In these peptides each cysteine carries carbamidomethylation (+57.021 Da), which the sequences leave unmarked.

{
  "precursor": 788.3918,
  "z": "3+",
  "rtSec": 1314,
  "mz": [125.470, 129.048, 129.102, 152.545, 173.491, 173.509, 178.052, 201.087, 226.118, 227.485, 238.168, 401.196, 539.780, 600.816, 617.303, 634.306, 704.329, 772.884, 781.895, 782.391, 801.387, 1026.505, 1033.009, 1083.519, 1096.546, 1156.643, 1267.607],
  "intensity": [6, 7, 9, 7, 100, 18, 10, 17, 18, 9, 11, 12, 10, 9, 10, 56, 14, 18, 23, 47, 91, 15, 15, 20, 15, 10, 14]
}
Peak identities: {"617.303": "y9+", "704.329": "y10+", "801.387": "y11+", "401.196": "y11++", "1026.505": "y13+", "1083.519": "y14+", "1267.607": "y16+", "634.306": "y16++", "201.087": "b2+", "781.895": "b15++", "129.102": "y1-H2O+", "539.780": "b10-H2O++", "772.884": "b15-H2O++", "782.391": "p-H2O+++", "226.118": "internal PQ"}
Assignment: EAVGEKKEPQPSGPQPSGGAGGGGGK
Reliability: 90%
Lower-ranked matches: n/a
PTMs: none; Explained intensity: 63%; Protein: Mitochondrial inner membrane m-AAA protease component AFG3L2 (Afg3l2, Q8JZQ2); Position in protein: 91-116; Protein's organism: Mus musculus; Residues the ladder does not order: E1-A2, V3-Q10, P11-S12, P14-Q15, G18-K26

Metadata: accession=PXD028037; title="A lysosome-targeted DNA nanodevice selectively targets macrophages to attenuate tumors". The biological material was derived from Mus musculus. Proteolytic enzyme: trypsin. Mass spectrometer: Orbitrap Fusion Lumos. Fragmentation method: HCD.